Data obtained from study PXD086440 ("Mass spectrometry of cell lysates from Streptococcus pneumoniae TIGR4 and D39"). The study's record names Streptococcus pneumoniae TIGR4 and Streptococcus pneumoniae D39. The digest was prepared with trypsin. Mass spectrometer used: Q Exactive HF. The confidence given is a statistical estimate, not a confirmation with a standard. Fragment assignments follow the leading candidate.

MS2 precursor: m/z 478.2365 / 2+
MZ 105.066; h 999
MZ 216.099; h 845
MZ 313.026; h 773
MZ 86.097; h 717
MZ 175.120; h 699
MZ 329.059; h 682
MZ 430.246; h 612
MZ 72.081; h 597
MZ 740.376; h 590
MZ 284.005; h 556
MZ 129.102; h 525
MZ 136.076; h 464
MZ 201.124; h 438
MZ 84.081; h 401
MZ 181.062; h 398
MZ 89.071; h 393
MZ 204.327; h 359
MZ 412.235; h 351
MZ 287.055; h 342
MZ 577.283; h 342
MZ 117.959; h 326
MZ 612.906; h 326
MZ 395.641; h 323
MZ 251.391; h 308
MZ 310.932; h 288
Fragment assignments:
175.12	y1 +R
430.25	y4 +ASP
740.38	y6 +YF
216.10	b2 +SQ
412.24	y4-H2O
136.08	immonium Y
Match: SQYFASPR
Conf.: probable
Elemental formula: C43H62N12O13 | Theoretical neutral mass: 954.4559 Da | Explained intensity: 28% | Species: Streptococcus pneumoniae | Order taken from the database: S1-Q2, Y3-F4, A5-P7